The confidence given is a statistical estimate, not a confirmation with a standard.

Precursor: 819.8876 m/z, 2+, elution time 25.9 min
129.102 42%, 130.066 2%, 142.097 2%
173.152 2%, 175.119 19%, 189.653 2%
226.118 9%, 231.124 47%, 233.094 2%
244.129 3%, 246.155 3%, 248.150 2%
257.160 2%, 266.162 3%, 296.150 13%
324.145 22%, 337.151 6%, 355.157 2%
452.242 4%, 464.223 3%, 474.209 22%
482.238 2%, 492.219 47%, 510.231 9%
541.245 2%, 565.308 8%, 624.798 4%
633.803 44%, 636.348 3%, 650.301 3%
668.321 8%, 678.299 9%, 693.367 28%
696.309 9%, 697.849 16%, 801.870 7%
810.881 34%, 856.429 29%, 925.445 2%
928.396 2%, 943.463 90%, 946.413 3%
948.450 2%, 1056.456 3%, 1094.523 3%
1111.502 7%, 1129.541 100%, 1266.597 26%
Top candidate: EDKHWSYGAGSFVR
Probability: 0.99
Modified residues: none | Error: +1.2 ppm | Matched intensity: 75% | Bonds covered: 9 of 13 | From protein: M16 family peptidase (CCNA_02661, A0A0H3CB39) | Organism: Caulobacter vibrioides | Measured neutral mass: 1637.761 Da
Ions assigned: 1129.541 y10; 943.463 y9; 492.219 b4-H2O; 633.803 y11++; 810.881 precursor-H2O++; 856.429 y8; 693.367 y7; 1266.597 y11; 324.145 int(HW); 175.119 y1; 697.849 y12++; 296.150 int(HW-CO); 696.309 b5; 510.231 b4; 678.299 b5-H2O; 565.308 y5; 452.242 int(KHW); 624.798 y11-H2O++; 946.413 b7; 244.129 int(DK); 636.348 y6; 266.162 int(KH); 1056.456 b9-H2O; 928.396 b7-H2O; 925.445 y9-H2O; 482.238 a4; 355.157 b3-H2O; 257.160 y2-NH3

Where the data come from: The sample derives from Caulobacter vibrioides. Recorded for this sample: strain: NA1000 derivative; material: cells; extract: anti-FLAG co-immunoprecipitation after formaldehyde crosslinking. Peptides were produced with trypsin as the protease. Acquired on Q Exactive Plus with HCD.